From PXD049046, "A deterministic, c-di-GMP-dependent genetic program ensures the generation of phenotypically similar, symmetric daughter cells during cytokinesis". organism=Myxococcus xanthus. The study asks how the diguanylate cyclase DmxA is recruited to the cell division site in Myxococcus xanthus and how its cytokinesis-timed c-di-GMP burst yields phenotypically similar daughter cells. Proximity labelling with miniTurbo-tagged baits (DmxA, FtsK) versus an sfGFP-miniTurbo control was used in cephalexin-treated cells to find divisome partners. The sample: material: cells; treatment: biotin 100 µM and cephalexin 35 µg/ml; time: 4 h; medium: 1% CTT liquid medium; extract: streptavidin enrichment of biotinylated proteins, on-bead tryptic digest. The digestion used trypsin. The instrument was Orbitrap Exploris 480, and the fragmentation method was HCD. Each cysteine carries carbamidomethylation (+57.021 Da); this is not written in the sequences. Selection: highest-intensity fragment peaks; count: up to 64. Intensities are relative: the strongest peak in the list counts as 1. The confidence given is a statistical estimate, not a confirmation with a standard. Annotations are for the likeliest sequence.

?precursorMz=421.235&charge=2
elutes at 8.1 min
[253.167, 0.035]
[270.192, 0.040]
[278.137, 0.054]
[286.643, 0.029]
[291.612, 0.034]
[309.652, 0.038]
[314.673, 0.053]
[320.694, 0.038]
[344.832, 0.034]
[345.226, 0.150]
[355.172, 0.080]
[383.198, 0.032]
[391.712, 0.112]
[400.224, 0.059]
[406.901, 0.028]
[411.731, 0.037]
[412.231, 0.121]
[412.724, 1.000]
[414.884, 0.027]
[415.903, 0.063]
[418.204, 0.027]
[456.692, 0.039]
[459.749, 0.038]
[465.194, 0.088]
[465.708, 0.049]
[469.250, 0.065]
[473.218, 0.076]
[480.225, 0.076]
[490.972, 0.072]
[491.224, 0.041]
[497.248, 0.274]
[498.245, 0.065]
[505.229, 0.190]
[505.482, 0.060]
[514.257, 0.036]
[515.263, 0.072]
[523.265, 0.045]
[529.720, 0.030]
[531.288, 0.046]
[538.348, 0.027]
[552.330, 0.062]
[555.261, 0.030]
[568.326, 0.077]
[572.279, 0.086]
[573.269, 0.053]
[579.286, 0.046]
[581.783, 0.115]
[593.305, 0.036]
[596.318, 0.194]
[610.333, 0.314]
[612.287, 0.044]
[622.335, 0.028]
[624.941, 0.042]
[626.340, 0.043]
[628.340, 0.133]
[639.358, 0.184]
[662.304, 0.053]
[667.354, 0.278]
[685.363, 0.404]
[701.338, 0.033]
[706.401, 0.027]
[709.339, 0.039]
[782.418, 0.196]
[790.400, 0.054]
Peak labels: [(345.226, "y3 +VAR"), (531.288, "y5 +GE"), (628.340, "y6 +P"), (314.673, "y6++"), (685.363, "y7 +G"), (497.248, "b5"), (596.318, "b6 +V"), (667.354, "b7 +A"), (514.257, "y5-NH3"), (610.333, "y6-H2O"), (480.225, "b5-NH3"), (579.286, "b6-NH3"), (469.250, "a5"), (639.358, "a7"), (412.231, "p-H2O++"), (412.724, "p-NH3++")]
Shortlist: {"RGPGEVAR": "99%"}
Formula: C34H60N14O11
Explained intensity: 56%
Backbone bonds with an ion: 6 of 7
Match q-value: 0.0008
Order not fixed by the main ion series: G4-E5